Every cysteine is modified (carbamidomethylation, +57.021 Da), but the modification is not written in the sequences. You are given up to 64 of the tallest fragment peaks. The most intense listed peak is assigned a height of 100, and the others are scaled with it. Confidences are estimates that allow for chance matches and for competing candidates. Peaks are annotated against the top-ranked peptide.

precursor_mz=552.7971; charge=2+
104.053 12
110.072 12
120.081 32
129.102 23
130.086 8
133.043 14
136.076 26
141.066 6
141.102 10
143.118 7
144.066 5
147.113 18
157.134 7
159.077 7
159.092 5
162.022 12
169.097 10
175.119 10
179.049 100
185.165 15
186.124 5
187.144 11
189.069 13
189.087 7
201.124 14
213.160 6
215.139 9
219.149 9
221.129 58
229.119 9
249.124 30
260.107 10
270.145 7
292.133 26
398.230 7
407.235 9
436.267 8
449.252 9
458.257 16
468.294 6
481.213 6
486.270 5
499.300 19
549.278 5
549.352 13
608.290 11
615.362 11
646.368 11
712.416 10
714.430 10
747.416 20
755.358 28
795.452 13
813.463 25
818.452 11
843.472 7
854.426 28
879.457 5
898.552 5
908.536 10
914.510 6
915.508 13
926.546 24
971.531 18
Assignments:
179.05  y1+
292.13  y2+
136.08  Y immonium
813.46  b7+
926.55  b8+
133.04  C(cam) immonium
795.45  b7-H2O+
549.35  b5+
110.07  H immonium
908.54  b8-H2O+
712.42  b6+
169.10  b2-NH3+
407.24  b7++
436.27  b4+
398.23  b7-H2O++
186.12  b2+
898.55  a8+
Proposed peptides:
- KGHLLYTLC: 0.50
- KGHLIYTLC: 0.50
The sequence fits with Ile and with Leu.

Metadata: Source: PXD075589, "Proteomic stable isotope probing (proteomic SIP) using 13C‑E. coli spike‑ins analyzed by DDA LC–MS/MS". The sample: organism: mouse gut microbiome with Escherichia coli spike-in; material: feces peptides spiked with E. coli peptides; treatment: 13C-labeled E. coli peptide spike-in; dose: 2 atom% 13C. Proteolytic enzyme: trypsin. For these measurements the instrument was Orbitrap Fusion and fragmentation was done by HCD.